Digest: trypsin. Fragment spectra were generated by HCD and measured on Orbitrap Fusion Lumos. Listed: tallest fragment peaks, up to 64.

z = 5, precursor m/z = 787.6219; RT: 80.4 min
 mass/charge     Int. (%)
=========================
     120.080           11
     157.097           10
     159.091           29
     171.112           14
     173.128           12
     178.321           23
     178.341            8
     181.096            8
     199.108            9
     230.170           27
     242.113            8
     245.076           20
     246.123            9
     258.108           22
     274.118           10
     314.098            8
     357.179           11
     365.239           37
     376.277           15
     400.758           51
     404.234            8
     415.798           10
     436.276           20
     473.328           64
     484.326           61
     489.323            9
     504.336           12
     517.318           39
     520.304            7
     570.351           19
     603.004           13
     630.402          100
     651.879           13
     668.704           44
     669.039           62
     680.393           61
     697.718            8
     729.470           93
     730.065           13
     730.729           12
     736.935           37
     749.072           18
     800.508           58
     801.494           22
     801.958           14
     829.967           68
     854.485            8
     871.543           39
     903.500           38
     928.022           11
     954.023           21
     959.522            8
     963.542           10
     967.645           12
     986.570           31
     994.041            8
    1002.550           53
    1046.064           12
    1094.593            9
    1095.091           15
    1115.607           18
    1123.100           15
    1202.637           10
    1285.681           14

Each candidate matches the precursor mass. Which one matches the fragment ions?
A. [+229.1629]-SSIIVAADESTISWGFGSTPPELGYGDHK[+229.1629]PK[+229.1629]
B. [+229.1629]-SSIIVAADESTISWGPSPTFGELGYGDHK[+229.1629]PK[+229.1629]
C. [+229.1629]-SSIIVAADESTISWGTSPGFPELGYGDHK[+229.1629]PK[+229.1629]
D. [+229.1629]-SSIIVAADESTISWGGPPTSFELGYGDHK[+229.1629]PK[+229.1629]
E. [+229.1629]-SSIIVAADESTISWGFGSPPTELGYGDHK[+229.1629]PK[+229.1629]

The answer is [+229.1629]-SSIIVAADESTISWGPSPTFGELGYGDHK[+229.1629]PK[+229.1629], option B.

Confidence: 0.99
Peak annotations:
  376.28 y1
  473.33 y2
  415.80 y3^2+
  967.65 y4
  484.33 y4^2+
  570.35 y6^2+
  651.88 y7^2+
  680.39 y8^2+
  736.94 y9^2+
  829.97 y11^2+
  903.50 y12^2+
  954.02 y13^2+
  1002.55 y14^2+
  668.70 y14^3+
  1046.06 y15^2+
  697.72 y15^3+
  1094.59 y16^2+
  730.07 y16^3+
  1123.10 y17^2+
  749.07 y17^3+
  404.23 b2
  517.32 b3
  630.40 b4
  729.47 b5
  800.51 b6
  871.54 b7
  986.57 b8
  1115.61 b9
  1202.64 b10
  994.04 y14-17^2+
  1285.68 b11-18
  489.32 a3
  171.11 internal-VA
  181.10 internal-PT-18
  199.11 internal-PT
  242.11 internal-GPS
  245.08 internal-DE
  246.12 internal-SW-28
  258.11 internal-AAD
  274.12 internal-SW
  357.18 internal-VAAD
  120.08 imm. F
  159.09 imm. W
  230.17 tag ion
  669.04 y14^3+ isotope
  1095.09 y16^2+ isotope